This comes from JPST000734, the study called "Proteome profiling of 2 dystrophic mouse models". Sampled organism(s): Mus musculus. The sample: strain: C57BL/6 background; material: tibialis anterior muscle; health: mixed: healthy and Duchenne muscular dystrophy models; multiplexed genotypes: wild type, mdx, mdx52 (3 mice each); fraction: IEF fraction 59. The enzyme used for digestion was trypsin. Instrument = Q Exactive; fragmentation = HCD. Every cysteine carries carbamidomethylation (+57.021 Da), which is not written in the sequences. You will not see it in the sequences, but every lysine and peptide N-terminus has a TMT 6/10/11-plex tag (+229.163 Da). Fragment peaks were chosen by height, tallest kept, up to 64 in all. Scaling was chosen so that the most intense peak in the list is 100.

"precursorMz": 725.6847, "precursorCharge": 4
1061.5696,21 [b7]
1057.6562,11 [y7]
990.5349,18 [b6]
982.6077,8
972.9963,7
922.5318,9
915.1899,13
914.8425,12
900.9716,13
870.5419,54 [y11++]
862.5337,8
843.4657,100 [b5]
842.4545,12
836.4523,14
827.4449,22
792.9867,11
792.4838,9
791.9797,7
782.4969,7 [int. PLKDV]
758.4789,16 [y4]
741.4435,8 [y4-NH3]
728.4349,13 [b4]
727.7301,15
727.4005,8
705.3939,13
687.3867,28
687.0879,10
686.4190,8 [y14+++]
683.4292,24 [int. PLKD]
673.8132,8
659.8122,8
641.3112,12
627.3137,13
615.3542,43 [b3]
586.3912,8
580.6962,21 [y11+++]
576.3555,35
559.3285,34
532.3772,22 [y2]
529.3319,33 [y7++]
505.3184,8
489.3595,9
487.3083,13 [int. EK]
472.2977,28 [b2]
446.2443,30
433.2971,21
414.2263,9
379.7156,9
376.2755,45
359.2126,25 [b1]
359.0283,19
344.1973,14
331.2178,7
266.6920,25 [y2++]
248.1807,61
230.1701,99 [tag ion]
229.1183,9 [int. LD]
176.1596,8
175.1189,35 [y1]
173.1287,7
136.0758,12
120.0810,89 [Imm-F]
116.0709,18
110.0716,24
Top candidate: EIE[+14.0157]LDFAVPLKDVTVPEKR
Confidence: 90%
PTMs: methylation on E3; Chemical formula: C125[13C]12H226N27[15N]3O37; Theoretical neutral mass: 2898.7039 Da; Precursor error: +2.0 ppm; Protein's organism: Mus musculus; Precursor neutral mass: 2898.710 Da